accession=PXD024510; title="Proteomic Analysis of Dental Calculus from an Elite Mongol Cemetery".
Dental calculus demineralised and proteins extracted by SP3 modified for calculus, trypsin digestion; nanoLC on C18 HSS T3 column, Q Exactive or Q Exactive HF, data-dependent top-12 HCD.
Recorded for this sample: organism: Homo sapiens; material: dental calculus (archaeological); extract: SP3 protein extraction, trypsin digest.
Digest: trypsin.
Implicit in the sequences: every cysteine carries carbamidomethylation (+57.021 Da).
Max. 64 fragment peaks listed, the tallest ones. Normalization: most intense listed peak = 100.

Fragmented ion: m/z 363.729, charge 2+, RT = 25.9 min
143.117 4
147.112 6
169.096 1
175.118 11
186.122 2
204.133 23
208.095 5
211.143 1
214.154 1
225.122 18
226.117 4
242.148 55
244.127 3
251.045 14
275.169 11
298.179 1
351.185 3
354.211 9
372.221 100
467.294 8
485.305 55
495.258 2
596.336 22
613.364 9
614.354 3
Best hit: LQLPAGK - secure
Calculated monoisotopic mass: 725.4436 Da | Share of listed intensity explained: 86% | Bond coverage: 6 of 6 | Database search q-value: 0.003 | Measured neutral mass: 725.443 Da
Fragment assignments:
147.112: y1
169.096: internal PA
186.122: y2-H2O
204.133: y2
211.143: internal LP
214.154: a2
225.122: b2-NH3
226.117: internal PAG
242.148: b2
275.169: y3
354.211: y4-H2O
372.221: y4
485.305: y5
596.336: y6-NH3
613.364: y6